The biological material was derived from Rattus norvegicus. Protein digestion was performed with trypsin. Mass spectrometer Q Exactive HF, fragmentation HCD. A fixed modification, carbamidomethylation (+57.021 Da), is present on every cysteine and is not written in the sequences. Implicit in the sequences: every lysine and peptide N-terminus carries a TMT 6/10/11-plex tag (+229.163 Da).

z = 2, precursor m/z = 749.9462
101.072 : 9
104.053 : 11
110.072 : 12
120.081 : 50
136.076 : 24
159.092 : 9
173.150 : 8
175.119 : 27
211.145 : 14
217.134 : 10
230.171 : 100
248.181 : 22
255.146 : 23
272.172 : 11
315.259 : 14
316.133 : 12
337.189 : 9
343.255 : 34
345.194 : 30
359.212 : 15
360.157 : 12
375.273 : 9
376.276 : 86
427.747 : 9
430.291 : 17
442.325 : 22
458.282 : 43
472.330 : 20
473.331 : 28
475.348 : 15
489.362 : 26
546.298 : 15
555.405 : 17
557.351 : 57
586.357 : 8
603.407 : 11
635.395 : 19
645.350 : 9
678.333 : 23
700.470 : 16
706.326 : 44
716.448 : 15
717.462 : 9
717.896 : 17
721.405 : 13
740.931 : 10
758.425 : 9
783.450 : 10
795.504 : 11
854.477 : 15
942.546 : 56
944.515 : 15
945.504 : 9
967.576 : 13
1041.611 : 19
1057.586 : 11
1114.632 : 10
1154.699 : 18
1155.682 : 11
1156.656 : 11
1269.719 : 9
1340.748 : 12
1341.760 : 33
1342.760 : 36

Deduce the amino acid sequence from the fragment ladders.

The precursor has m/z 749.9462 and charge 2+, which gives a neutral mass of 1497.878 Da.

Stepping through the y ions from the C-terminus, beginning from water plus a proton (19.018):
y1 175.119: +156.101 = R
y2 272.172: +97.053 = P
y? 716.448: +444.276 = possibly K(+229.16) + S (order not shown)
y? 942.546: +226.098 = possibly E + P (order not shown)
y? 1041.611: +99.065 = V
y? 1154.699: +113.088 = L/I
Step from the last y ion to MH+: 344.19 = D with the terminal +229.16

The b ions, taken from the N-terminus, build up from a proton (1.007):
b1 345.194: +344.187 = D with the terminal +229.16
b2 458.282: +113.088 = L/I
b3 557.351: +99.069 = V
b5 783.450: +226.099 = possibly E + P (order not shown)
b6 854.477: +71.027 = A
b7 967.576: +113.099 = L/I
b8 1114.632: +147.056 = F
Remaining mass between the last b ion and MH+ - H2O: 366.24 = a gap that this step does not resolve

The complement of y 272.172 lies 113.09 from b 1114.632: L/I

What the steps support is DLV{226.099}ALFLPR; they leave the rest open. Leu and Ile weigh the same, so both are written L.

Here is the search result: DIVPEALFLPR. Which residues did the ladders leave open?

The gap of 226.099 is PE, calculated 226.095.
Whole peptide: calculated 1497.876 Da, measured 1497.878.

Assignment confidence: 0.99
Interpreted peaks: 230.171 [cleaved tag], 557.351 [b3], 942.546 [y8], 120.081 [imm. F], 458.282 [b2], 345.194 [b1], 175.119 [y1], 255.146 [y2-NH3], 1041.611 [y9], 1154.699 [y10], 430.291 [a2], 716.448 [y6], 854.477 [b6], 967.576 [b7], 272.172 [y2], 1114.632 [b8], 783.450 [b5], 740.931 [p-H2O++]